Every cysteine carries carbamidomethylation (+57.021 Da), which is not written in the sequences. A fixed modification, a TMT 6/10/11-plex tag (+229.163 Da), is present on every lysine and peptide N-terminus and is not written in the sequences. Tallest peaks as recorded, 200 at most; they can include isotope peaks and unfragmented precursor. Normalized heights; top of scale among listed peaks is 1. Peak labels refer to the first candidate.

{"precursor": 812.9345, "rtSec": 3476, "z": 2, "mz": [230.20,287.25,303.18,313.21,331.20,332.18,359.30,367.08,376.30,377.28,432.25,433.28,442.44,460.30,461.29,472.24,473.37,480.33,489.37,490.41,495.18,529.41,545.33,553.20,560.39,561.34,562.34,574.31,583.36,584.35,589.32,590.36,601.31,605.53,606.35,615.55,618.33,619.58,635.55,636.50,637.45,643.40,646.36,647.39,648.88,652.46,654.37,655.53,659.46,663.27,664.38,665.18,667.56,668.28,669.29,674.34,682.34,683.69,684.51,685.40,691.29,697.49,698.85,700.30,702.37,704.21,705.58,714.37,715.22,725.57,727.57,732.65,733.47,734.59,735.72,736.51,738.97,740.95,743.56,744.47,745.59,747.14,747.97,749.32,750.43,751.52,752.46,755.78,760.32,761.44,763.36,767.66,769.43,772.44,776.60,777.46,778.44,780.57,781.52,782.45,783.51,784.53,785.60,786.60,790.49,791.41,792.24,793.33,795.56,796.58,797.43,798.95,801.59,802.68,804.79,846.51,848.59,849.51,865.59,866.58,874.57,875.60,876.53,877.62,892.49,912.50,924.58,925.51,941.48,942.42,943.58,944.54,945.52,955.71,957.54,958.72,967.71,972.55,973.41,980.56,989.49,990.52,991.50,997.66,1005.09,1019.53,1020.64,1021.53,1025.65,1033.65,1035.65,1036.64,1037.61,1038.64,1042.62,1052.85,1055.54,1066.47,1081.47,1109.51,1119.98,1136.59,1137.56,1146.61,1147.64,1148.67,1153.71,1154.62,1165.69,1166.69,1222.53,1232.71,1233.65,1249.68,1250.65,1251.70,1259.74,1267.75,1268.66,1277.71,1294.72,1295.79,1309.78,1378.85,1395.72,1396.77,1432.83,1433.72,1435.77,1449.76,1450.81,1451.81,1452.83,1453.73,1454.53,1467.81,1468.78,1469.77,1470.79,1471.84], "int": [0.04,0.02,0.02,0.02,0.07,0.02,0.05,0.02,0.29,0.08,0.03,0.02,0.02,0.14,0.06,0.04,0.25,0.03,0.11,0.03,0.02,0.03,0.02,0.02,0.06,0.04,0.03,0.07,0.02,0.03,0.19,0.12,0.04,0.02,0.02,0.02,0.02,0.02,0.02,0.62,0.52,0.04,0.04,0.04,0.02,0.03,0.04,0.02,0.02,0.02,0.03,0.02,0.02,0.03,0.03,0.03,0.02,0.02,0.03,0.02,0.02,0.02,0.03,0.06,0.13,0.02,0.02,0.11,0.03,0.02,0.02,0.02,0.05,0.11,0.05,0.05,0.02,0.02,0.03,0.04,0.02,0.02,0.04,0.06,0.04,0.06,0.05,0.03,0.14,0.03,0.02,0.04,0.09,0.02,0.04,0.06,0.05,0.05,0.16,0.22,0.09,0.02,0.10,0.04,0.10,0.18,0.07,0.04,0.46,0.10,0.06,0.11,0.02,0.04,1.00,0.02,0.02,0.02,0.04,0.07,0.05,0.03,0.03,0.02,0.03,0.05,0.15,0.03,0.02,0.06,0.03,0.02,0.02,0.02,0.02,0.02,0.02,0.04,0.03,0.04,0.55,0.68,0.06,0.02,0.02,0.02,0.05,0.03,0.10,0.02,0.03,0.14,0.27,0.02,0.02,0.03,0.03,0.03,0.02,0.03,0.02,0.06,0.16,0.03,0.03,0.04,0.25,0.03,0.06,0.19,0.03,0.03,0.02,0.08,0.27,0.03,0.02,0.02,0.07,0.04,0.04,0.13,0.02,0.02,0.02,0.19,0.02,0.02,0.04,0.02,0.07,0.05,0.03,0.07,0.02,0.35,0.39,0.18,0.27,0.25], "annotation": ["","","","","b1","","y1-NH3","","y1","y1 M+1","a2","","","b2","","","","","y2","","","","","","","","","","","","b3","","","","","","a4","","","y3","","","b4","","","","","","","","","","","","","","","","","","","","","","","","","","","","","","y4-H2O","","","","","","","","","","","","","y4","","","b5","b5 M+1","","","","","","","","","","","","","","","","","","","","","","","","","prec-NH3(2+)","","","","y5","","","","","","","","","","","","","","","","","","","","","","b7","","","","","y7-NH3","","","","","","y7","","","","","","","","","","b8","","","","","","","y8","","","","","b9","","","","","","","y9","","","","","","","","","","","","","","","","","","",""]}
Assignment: TEEGNNDFLK
Conf.: 99%
PTMs: only the fixed ones
Formula: C65[13C]8H115N15[15N]2O24
Calculated monoisotopic mass: 1623.8510 Da
Matched intensity: 26%
Residues the ladder does not order: none

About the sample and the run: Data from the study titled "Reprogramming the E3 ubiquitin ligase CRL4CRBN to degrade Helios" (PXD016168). Sampled organism(s): Homo sapiens. The sample: run type: fraction series; strain: Jurkat; material: cells; health: T-cell acute lymphoblastic leukemia cell line; time: 4 hours; tmt channels: vehicle (DMSO) x3, ALV1 1 µM, ALV2 1 µM; fraction: 10. Cleaved with trypsin. The peptide ions were fragmented by CID; the mass spectrometer was Orbitrap Fusion Lumos. Fragment masses are of low resolution, good to about 0.5 m/z.